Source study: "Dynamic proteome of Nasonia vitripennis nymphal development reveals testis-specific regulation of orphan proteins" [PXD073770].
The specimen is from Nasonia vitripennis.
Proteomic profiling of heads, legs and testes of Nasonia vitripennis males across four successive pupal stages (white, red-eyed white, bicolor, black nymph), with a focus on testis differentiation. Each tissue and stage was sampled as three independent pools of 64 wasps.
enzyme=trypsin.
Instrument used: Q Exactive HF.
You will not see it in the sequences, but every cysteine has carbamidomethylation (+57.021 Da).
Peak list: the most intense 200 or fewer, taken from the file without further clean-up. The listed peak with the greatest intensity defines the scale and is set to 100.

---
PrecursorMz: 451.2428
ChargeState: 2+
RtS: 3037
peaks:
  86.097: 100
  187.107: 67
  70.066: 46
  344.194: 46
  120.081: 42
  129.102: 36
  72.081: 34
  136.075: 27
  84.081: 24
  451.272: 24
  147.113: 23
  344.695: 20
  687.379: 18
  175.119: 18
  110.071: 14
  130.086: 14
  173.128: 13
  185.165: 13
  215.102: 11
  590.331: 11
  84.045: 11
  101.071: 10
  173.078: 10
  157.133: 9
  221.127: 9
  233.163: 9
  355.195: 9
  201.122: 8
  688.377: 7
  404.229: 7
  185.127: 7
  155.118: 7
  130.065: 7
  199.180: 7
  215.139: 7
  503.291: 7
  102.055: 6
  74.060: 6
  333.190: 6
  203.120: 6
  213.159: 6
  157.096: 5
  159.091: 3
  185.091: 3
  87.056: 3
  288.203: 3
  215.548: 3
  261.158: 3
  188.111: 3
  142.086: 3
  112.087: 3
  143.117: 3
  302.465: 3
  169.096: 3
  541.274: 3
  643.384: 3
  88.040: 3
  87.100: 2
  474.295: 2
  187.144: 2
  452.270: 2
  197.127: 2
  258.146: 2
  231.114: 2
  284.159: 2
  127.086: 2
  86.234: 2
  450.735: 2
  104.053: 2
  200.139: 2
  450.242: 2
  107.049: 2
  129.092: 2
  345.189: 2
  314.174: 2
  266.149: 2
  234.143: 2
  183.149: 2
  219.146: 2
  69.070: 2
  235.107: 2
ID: DVPSVAWK (confident)
Monoisotopic mass: 900.4705 Da
Precursor error: +0.6 ppm
Intensity explained: 47%
Bond coverage: 6 of 7
Protein: Uncharacterized protein (100124111, A0A7M7IUD7)
Organism: Nasonia vitripennis
Precursor neutral mass: 900.471 Da
Stretches of unproven order: D1-V2
Ions assigned: imm. P 70.066, imm. V 72.081, imm. K-NH3 84.081, a1 88.040, y1-H2O 129.102, y1-NH3 130.086, y1 147.113, imm. W 159.091, a2 187.107, a2 isotope 188.111, b2 215.102, internal-SVA 258.146, a3 284.159, y2 333.190, y6^2+ 344.194, y6^2+ isotope 344.695, internal-PSVA 355.195, y3 404.229, y4 503.291, internal-PSVAW 541.274, y5 590.331, y6 687.379, y6 isotope 688.377